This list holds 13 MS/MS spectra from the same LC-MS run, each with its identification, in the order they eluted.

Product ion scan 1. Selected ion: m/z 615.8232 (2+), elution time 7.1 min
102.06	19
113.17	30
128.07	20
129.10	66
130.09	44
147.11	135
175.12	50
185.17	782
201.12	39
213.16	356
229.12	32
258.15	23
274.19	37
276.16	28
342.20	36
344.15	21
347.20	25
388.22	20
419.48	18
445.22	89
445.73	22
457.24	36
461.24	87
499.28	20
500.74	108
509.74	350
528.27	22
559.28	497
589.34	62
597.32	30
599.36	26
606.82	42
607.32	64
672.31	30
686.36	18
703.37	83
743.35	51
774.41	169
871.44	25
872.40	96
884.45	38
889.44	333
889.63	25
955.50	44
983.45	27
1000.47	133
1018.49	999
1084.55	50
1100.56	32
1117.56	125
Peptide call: IVEDANKNAEK
Conf.: very high
Other possibilities: nothing close
Molecular formula: C51H87N15O20
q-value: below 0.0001
Annotation: y9 1018.49, a2 185.17, y10++ 559.28, b2 213.16, y9++ 509.74, y8 889.44, y7 774.41, y1 147.11, y9-H2O 1000.47, y10 1117.56, y9-H2O++ 500.74, y8++ 445.22, y4 461.24, y6 703.37, y1-H2O 129.10, parent-NH3++ 607.32, y5 589.34, y1-NH3 130.09, parent-H2O++ 606.82, b8 884.45, b3 342.20, b4 457.24, y2 276.16, y3 347.20, y8-H2O 871.44, y2-H2O 258.15, b5 528.27, internal-VED 344.15, imm E 102.06, y6-NH3 686.36

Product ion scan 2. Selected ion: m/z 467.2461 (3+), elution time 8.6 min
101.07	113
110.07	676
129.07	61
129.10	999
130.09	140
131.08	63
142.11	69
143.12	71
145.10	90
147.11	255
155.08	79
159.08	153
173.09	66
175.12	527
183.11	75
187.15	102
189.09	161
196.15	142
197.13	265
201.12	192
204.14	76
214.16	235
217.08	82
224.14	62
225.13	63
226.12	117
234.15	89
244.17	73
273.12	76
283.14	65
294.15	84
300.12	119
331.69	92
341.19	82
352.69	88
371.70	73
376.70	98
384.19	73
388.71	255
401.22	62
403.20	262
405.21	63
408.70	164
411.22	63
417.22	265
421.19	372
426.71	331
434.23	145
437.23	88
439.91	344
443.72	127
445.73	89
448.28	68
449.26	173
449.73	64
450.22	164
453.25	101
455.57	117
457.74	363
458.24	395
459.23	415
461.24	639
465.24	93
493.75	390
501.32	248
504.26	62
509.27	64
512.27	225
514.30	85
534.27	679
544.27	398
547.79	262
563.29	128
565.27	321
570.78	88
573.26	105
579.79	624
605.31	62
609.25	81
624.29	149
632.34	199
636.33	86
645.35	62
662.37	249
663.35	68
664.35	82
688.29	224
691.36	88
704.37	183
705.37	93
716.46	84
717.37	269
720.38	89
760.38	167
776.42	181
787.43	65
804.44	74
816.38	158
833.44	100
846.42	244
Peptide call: QLATGLKDNM[+15.9949]HR
Conf.: very high
Other possibilities: nothing close
Molecular formula: C57H98N20O19S
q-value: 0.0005
Annotation: imm H 110.07, parent-H2O+++ 461.24, y10++ 579.79, y1 175.12, y9++ 544.27, y8++ 493.75, y10-CH4SO++ 547.79, a2 214.16, y9-CH4SO++ 512.27, y5 688.29, y6++ 408.70, y6 816.38, y5-CH4SO 624.29, a1 101.07, y4 573.26, b5-H2O 453.25, y6-CH4SO++ 376.70, y7++ 465.24, y10-H2O++ 570.78, y11++ 636.33, b2-NH3 225.13, b2-H2O 224.14
Probably co-isolated: TGNKLMDR (2+, m/z 467.75): b2 159.08, b3 273.12, y3 421.19, b5 514.30, y4 534.27, b6 645.35, y5 662.37, y6 776.42

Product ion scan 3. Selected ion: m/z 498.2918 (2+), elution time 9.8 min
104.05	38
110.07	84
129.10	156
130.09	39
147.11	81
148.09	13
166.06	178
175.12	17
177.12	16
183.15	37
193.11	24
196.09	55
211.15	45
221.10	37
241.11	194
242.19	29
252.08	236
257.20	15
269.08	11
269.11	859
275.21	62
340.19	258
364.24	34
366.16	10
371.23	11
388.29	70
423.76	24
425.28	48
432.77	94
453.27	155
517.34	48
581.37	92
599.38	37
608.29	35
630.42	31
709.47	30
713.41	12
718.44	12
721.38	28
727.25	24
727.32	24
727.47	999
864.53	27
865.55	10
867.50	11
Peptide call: MHPIEIKK
Conf.: very high
Other possibilities: nothing close
Molecular formula: C45H78N12O11S
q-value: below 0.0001
Annotation: y6 727.47, b2 269.11, internal-PIE 340.19, a2 241.11, y1-H2O 129.10, internal-PIEI 453.27, y7++ 432.77, internal-PIEIK 581.37, imm H 110.07, y1 147.11, y3 388.29, y2 275.21, y4 517.34, internal-PI 211.15, y1-NH3 130.09, imm M 104.05, internal-PI-CO 183.15, b5 608.29, y6++ 364.24, y5 630.42, y6-H2O 709.47, internal-IK 242.19, b6 721.38, y7 864.53, y7-H2O++ 423.76, y2-H2O 257.20, b3 366.16

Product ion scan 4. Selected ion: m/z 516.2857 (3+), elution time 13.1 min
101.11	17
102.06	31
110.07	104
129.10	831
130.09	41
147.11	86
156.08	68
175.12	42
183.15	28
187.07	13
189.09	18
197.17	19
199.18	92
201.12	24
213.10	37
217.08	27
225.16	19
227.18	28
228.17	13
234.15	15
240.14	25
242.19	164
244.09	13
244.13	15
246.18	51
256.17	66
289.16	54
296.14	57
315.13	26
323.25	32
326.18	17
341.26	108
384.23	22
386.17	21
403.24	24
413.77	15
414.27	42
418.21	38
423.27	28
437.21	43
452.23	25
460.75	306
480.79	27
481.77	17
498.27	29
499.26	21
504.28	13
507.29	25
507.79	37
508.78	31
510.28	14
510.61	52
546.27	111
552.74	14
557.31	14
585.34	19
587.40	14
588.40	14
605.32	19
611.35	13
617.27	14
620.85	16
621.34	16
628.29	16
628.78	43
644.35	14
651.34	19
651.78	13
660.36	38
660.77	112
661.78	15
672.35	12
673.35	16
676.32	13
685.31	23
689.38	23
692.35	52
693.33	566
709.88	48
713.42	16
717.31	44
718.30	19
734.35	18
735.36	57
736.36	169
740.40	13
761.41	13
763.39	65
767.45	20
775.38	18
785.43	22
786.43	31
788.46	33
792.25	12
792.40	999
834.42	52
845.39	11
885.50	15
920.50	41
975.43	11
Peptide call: KVDLEKAASTEEVK
Conf.: high
Other possibilities: nothing close
Molecular formula: C66H115N17O25
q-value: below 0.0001
Annotation: y1-H2O 129.10, y1 147.11, y7 763.39, parent-NH3+++ 510.61, y8 834.42, y6 692.35, y2 246.18, y13++ 709.88, y1-NH3 130.09, imm E 102.06, b7-NH3++ 384.23, y5 605.32, b12++ 651.34, y9++ 481.77, a1 101.11, b6 713.42, parent-H2O+++ 510.28, b2 228.17, y4 504.28

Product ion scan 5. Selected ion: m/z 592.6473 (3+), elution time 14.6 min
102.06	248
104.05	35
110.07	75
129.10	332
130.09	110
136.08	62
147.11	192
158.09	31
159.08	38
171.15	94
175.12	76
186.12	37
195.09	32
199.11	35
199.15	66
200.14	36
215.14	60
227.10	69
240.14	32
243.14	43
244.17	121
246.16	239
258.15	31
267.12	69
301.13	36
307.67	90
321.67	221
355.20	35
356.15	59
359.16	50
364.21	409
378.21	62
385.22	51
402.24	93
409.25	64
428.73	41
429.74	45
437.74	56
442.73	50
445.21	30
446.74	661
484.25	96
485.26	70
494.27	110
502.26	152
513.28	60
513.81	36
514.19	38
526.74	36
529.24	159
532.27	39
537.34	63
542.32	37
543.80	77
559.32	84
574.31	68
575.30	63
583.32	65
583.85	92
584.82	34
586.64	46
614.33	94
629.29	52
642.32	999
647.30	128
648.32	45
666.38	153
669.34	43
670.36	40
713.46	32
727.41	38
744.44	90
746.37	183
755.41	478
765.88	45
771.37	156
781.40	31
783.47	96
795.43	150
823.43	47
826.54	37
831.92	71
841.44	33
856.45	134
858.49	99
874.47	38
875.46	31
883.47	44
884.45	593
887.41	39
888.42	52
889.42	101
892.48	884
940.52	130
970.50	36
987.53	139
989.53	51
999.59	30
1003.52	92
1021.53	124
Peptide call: IERNEIEPEEKYVK
Conf.: very high
Other possibilities: nothing close
Molecular formula: C78H126N20O27
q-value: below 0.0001
Annotation: b5 642.32, y7 892.48, y7++ 446.74, b7 884.45, b6 755.41, y1-H2O 129.10, imm E 102.06, b5++ 321.67, y1 147.11, internal-PEEKYV 746.37, internal-ERNE 529.24, y5 666.38, y8-H2O++ 502.26, y6 795.43, a7 856.45, internal-PEEKY 647.30, y8 1021.53, y1-NH3 130.09, internal-PEEK 484.25, a5 614.33, y8-H2O 1003.52, y13++ 831.92, internal-EP 227.10, y3 409.25, y4 537.34, b6++ 378.21, imm Y 136.08, b4 513.28, a2 215.14, internal-EPE 356.15, y7-H2O++ 437.74, b7++ 442.73, b12++ 765.88, b2 243.14, y7-H2O 874.47, internal-EP-CO 199.11, internal-EK-H2O 240.14, internal-EK 258.15, y7-NH3 875.46

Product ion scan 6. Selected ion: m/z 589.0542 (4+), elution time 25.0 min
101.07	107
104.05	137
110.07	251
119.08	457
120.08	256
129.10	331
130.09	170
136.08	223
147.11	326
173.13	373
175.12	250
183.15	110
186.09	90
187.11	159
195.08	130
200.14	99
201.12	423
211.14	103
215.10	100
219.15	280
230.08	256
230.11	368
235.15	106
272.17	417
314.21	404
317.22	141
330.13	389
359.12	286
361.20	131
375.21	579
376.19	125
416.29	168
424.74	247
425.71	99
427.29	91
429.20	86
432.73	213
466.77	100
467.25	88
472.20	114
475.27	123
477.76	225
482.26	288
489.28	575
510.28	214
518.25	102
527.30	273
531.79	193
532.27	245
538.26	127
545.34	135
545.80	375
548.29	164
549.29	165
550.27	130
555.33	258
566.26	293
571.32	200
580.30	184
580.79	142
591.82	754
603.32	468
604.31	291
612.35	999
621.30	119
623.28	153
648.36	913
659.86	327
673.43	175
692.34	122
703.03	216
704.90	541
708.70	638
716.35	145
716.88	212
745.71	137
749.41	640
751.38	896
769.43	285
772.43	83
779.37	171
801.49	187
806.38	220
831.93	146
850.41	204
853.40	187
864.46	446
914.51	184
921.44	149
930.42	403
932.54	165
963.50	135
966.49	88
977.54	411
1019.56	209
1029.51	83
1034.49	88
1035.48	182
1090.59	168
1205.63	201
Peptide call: TQYRTEAANLDASMQKEVGIK
Conf.: very high
Other possibilities: nothing close
Molecular formula: C99H165N29O35S
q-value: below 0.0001
Annotation: y20+++ 751.38, y19+++ 708.70, y11++ 603.32, y10++ 545.80, b2 230.11, y1-H2O 129.10, y12++ 659.86, y1 147.11, imm Y 136.08, y9++ 510.28, y13++ 716.88, y9 1019.56, b7 850.41, y11 1205.63, y7 801.49, y8-H2O 914.51, b9 1035.48, y6 673.43, b6 779.37, y1-NH3 130.09, y4 416.29, y10 1090.59, y8 932.54, b4 549.29, b8 921.44, y3 317.22, imm M 104.05, y5 545.34, internal-YRTE 550.27, imm Q 101.07, b9++ 518.25, y8++ 466.77, b7++ 425.71
Probably co-isolated: SILLFEKGDR (2+, m/z 589.34): y1 175.12, b2 201.12, b3 314.21, b4 427.29, y4 475.27, y5 604.31, y7 864.46, y8 977.54

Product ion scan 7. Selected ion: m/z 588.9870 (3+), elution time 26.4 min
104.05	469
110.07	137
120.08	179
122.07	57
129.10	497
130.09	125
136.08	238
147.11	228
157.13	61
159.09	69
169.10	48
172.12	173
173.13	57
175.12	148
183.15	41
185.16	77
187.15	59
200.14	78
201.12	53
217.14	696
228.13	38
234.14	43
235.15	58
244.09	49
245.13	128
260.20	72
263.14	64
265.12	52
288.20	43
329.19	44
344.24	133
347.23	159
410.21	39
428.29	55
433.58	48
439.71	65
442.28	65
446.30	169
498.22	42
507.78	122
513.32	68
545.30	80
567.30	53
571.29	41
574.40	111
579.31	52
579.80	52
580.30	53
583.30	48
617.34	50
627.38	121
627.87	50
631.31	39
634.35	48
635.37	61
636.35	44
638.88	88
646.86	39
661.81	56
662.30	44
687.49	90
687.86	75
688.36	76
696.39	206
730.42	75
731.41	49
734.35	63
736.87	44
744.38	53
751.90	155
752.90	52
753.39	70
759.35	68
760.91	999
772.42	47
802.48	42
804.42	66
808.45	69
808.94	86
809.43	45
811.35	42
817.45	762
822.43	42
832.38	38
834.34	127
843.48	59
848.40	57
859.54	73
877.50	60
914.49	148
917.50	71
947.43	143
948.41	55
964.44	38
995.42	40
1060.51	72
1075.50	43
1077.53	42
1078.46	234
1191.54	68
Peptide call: MLEDRNFGDIKVSLK
Conf.: very high
Other possibilities: nothing close
Molecular formula: C77H129N21O24S
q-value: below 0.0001
Annotation: y13++ 760.91, y14++ 817.45, a2 217.14, y1-H2O 129.10, imm M 104.05, b9 1078.46, y1 147.11, y12++ 696.39, imm F 120.08, y4 446.30, y3 347.23, y13-H2O++ 751.90, y6++ 344.24, b2 245.13, y1-NH3 130.09, y5 574.40, y11++ 638.88, y14-NH3++ 808.94, y14+++ 545.30, y2 260.20, y14-H2O++ 808.45, b10 1191.54, b6 759.35, internal-SL-CO 173.13, y4-H2O 428.29, b13-H2O++ 744.38, internal-SL 201.12

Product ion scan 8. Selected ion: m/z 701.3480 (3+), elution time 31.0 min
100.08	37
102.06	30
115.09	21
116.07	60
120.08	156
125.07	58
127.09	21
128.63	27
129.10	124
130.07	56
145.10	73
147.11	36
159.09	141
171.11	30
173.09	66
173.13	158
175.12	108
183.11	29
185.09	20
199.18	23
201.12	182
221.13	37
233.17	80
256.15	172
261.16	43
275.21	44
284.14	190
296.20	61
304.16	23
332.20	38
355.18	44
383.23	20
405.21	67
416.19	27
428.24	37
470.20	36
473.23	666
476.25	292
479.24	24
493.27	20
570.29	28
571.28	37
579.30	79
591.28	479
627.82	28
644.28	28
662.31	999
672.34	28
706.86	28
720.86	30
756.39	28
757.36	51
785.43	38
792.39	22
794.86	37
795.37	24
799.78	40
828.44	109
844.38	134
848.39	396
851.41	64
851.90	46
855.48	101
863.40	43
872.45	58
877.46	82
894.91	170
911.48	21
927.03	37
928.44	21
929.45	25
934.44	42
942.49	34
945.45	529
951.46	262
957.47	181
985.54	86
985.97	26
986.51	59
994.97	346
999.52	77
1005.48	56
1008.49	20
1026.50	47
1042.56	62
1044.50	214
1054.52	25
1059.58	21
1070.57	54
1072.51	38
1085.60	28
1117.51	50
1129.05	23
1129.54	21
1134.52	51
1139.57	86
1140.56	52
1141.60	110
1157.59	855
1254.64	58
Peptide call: ISLSLRDAEGDPWADATER
Conf.: very high
Other possibilities: nothing close
Molecular formula: C89H140N26O33
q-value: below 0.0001
Annotation: y6 662.31, b11 1157.59, y8++ 473.23, y8 945.45, y5 591.28, y7 848.39, y18++ 994.97, y4 476.25, y17++ 951.46, internal-PW 284.14, b2 201.12, internal-PW-CO 256.15, y16++ 894.91, a2 173.13, imm W 159.09, y1 175.12, b11-H2O 1139.57, b9 985.54, b11++ 579.30, internal-AT-CO 145.10, y3 405.21, internal-AT 173.09, y15++ 851.41, b10 1042.56, b3-H2O 296.20, b12 1254.64, b11-NH3 1140.56, internal-PWA 355.18, y14++ 794.86, internal-DPWA 470.20, imm E 102.06, b13++ 720.86, b2-H2O 183.11, b11-H2O++ 570.29, b12++ 627.82, y7-NH3++ 416.19, y18-H2O++ 985.97, y2 304.16, b9++ 493.27, b4-H2O 383.23

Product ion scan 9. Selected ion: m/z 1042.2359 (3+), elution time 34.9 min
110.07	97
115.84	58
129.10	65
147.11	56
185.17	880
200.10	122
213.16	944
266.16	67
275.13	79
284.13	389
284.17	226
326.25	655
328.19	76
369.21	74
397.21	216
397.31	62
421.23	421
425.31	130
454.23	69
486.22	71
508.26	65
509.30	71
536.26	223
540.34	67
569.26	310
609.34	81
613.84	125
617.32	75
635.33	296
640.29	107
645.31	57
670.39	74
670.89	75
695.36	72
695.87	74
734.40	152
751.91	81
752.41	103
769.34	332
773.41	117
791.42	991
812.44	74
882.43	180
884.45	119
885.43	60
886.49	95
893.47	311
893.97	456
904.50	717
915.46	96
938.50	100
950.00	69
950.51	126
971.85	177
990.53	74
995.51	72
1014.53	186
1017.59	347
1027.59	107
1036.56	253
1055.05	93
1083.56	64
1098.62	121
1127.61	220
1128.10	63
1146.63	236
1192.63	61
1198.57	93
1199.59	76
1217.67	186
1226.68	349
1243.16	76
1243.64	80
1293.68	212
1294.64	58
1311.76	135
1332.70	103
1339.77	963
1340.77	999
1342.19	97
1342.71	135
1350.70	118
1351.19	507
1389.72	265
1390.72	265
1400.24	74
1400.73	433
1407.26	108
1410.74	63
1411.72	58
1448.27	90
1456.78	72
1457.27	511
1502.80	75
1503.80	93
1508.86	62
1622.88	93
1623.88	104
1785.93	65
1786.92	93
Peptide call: VILVDTTERAQLPADLGDAEILGVVDHHK
Conf.: very high
Other possibilities: nothing close
Molecular formula: C137H226N38O45
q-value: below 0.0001
Annotation: b12 isotope 1340.77, y7 791.42, b12 1339.77, b2 213.16, a2 185.17, y8 904.50, b3 326.25, y17++ isotope 893.97, y3 421.23, internal-PAD 284.13, b11 1226.68, y9 1017.59, y17++ 893.47, internal-PADLGD 569.26, y5 635.33, y13 isotope 1390.72, y13 1389.72, parent-NH3+++ 1036.56, y10 1146.63, y2 284.17, y4 536.26, y21++ 1127.61, internal-LPAD 397.21, y11 1217.67, y6 734.40, a12 1311.76, b4 425.31, y18++ isotope 950.51, b11++ 613.84, internal-AQ 200.10, b10 1098.62, y17-H2O++ 884.45, y25++ 1350.70, y7-H2O 773.41, b9 1027.59, b15 isotope 1623.88, y12 1332.70, y14++ isotope 752.41, imm H 110.07, y8-H2O 886.49, b15 1622.88, y17 isotope 1786.92, y14 isotope 1503.80, y14++ 751.91, y11++ 609.34, internal-HH 275.13, internal-LVD 328.19, y14 1502.80, b12++ isotope 670.89, y5-H2O 617.32, b12++ 670.39, y13++ isotope 695.87, y13++ 695.36, y9++ 509.30, internal-PADLG 454.23, y18++ 950.00, b5 540.34, y2-H2O 266.16, y1-H2O 129.10, y17 1785.93, y1 147.11

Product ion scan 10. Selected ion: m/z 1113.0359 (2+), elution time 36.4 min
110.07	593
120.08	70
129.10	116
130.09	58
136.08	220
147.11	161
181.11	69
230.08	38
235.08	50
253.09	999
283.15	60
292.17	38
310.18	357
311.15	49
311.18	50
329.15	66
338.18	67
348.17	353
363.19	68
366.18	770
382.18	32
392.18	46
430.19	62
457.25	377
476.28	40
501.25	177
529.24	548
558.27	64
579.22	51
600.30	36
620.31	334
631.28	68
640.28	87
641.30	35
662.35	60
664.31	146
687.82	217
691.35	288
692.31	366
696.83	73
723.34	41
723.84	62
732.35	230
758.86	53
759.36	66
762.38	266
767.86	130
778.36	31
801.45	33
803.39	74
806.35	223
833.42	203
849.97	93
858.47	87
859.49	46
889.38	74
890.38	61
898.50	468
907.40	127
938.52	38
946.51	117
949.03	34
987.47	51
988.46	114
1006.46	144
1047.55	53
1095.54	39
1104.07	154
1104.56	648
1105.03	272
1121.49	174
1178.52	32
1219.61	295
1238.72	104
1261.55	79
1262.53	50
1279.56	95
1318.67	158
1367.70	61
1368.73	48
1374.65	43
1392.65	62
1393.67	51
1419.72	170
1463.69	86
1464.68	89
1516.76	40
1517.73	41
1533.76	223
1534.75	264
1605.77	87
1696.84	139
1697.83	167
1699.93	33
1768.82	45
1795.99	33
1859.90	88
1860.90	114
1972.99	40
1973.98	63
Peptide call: HDIYYNTVDGTLAAAYFYK
Conf.: very high
Other possibilities: nothing close
Molecular formula: C105H145N23O31
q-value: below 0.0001
Annotation: b2 253.09, b3 366.18, imm H 110.07, b4 529.24, y3 457.25, b5 692.31, y2 310.18, b3-H2O 348.17, y4 620.31, y11 1219.61, y5 691.35, y6 762.38, y14 isotope 1534.75, b13++ 732.35, b6 806.35, y14 1533.76, imm Y 136.08, b12-H2O++ 687.82, y7 833.42, a4 501.25, b9 1121.49, y13 1419.72, y1 147.11, y12 1318.67, a5 664.31, b8 1006.46, y15 1696.84, b14++ 767.86, b7 907.40, y8 946.51, y1-H2O 129.10, y16 isotope 1860.90, b8-H2O 988.46, b11 1279.56, b13 isotope 1464.68, y16 1859.90, b11++ 640.28, b15 1605.77, b13 1463.69, b11-H2O 1261.55, b7-H2O 889.38, b15++ 803.39, b12++ 696.83, imm F 120.08, b11-H2O++ 631.28, a3 338.18, b14-NH3++ 759.36, y17 isotope 1973.98, b13-NH3++ 723.84, b12 1392.65, b7-NH3 890.38, y1-NH3 130.09, b14-H2O++ 758.86, y9 1047.55, b11-NH3 1262.53, b2-H2O 235.08, internal-DIY 392.18, b16 1768.82, b12-H2O 1374.65, b13-H2O++ 723.34, y17 1972.99, y14-NH3 1516.76, y2-H2O 292.17, b10 1178.52, internal-AYF 382.18
Probably co-isolated: NDVTPPPHEPGLLPVWLSEK (2+, m/z 1113.09): b2 230.08, b3 329.15, y3 363.19, b4 430.19, y4 476.28, y5 662.35, y7 858.47, y11 1238.72, b13 1367.70, y16 1795.99

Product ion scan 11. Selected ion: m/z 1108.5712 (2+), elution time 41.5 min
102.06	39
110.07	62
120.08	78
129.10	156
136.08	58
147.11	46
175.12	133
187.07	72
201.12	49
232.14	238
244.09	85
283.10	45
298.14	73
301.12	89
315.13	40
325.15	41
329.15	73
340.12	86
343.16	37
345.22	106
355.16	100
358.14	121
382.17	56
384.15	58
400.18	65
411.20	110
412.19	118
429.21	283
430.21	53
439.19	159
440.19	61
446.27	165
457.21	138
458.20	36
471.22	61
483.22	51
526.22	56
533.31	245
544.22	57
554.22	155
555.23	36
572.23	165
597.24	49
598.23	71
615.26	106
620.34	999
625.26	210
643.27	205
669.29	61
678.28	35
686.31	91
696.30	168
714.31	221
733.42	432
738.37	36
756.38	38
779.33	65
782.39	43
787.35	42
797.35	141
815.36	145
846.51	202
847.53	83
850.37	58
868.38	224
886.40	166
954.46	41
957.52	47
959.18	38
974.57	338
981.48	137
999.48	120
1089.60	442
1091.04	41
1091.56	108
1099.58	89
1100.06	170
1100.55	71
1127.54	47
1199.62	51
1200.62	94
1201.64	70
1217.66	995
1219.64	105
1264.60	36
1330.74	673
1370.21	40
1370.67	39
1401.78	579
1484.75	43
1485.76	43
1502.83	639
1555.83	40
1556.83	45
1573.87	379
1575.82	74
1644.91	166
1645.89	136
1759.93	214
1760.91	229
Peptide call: GGEGGVDAATAIQDQLISSTLGR
Conf.: very high
Other possibilities: nothing close
Molecular formula: C91H154N28O36
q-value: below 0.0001
Annotation: y6 620.34, y11 1217.66, y12 1330.74, y14 1502.83, y13 1401.78, y10 1089.60, y7 733.42, y15 1573.87, y9 974.57, a6 429.21, y5 533.31, y2 232.14, b11-H2O 868.38, b9 714.31, y17 1759.93, b8-H2O 625.26, b8 643.27, y8 846.51, parent-NH3++ 1100.06, b9-H2O 696.30, b11 886.40, y16 1644.91, y4 446.27, b7 572.23, b6-H2O 439.19, b7-H2O 554.22, b10 815.36, b10-H2O 797.35, b6 457.21, b12-H2O 981.48, y1 175.12, b5 358.14, b12 999.48, y3 345.22, y11-NH3 1200.62, a9 686.31, b4 301.12, b5-H2O 340.12, b3 244.09, internal-GGVD 329.15, internal-GE 187.07, internal-IS 201.12, b13 1127.54, b4-H2O 283.10, y15-NH3 1556.83, imm E 102.06, internal-EGGV 343.16

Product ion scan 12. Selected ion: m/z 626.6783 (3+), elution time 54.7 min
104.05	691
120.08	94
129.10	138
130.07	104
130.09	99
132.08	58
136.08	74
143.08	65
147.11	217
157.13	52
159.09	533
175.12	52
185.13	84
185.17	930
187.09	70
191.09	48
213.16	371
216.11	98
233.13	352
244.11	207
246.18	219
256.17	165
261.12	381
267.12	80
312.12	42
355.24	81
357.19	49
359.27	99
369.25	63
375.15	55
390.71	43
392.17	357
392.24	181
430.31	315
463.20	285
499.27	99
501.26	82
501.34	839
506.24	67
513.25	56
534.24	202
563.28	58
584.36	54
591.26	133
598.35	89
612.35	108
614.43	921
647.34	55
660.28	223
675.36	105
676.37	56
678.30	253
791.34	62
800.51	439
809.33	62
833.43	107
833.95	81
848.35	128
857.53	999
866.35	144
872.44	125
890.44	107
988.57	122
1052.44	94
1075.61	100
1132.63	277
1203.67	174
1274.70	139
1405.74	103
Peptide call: VLPYMAAGSMGWLAALVK
Conf.: very high
Other possibilities: nothing close
Molecular formula: C88H140N20O21S2
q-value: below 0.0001
Annotation: y8 857.53, a2 185.17, y6 614.43, y5 501.34, imm M 104.05, imm W 159.09, y7 800.51, internal-PY 261.12, b2 213.16, internal-PYM 392.17, internal-PY-CO 233.13, y4 430.31, internal-PYMA 463.20, y11 1132.63, y2 246.18, y1 147.11, internal-GW 244.11, internal-PYMAA 534.24, y7-NH3++ 392.24, y12 1203.67, internal-LAA 256.17, y13 1274.70, y1-H2O 129.10, internal-PYMAAG 591.26, b9-H2O 872.44, y9 988.57, b9 890.44, y16++ 833.43, b6 675.36, y14 1405.74, y10 1075.61, y1-NH3 130.09, y3 359.27, internal-GW-CO 216.11, internal-LA 185.13, internal-AALV 355.24, imm Y 136.08, internal-AA 143.08, internal-LAAL 369.25, internal-MGW 375.15, internal-LA-CO 157.13

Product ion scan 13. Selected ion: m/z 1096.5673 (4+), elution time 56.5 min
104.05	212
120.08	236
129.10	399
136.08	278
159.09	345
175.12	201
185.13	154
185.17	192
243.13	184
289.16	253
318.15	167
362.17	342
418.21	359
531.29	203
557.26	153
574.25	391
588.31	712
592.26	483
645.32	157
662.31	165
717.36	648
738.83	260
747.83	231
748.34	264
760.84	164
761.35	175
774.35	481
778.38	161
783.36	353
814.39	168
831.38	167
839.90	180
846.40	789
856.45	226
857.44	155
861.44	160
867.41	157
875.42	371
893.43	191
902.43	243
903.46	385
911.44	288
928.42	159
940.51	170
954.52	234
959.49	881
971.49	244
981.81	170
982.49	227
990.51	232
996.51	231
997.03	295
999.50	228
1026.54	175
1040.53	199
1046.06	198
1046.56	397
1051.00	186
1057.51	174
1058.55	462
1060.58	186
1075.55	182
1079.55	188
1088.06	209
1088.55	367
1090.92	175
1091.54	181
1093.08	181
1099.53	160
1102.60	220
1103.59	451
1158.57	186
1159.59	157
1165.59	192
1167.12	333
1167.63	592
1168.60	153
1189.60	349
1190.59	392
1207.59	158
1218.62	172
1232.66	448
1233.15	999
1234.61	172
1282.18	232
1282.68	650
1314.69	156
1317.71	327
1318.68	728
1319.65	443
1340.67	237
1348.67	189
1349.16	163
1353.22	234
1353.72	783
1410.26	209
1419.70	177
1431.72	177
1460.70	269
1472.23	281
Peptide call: AGDDLNDRFQFNTAIAAVMELVNALYLAKDELVADESGRK
Conf.: high
Other possibilities: nothing close
Molecular formula: C191H304N52O64S
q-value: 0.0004
Annotation: y22++ isotope 1233.15, y23++ isotope 1282.68, y21++ isotope 1167.63, b14-H2O++ 774.35, y10 1103.59, y22++ 1232.66, y1-H2O 129.10, y19++ isotope 1046.56, b16++ 875.42, b14++ 783.36, y21++ 1167.12, y24++ 1317.71, imm Y 136.08, b13-H2O++ 738.83, b17-NH3++ 902.43, imm F 120.08, y25++ 1353.22, y23++ 1282.18, y18++ 996.51, b13++ 747.83, y20++ 1102.60, imm M 104.05, y19++ 1046.06, b15++ 839.90, y11 1218.62, b15-NH3++ 831.38, y8 861.44

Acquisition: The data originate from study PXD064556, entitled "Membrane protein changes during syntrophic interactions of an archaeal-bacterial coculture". The study's record names Nitratidesulfovibrio vulgaris str. Hildenborough and Methanococcus maripaludis S2. Experimental condition: material: whole cells; medium: CCMA medium, anaerobic, 37 °C; time: stationary phase. Protein cleavage by trypsin. How were the spectra acquired? On Orbitrap Exploris 480, using HCD.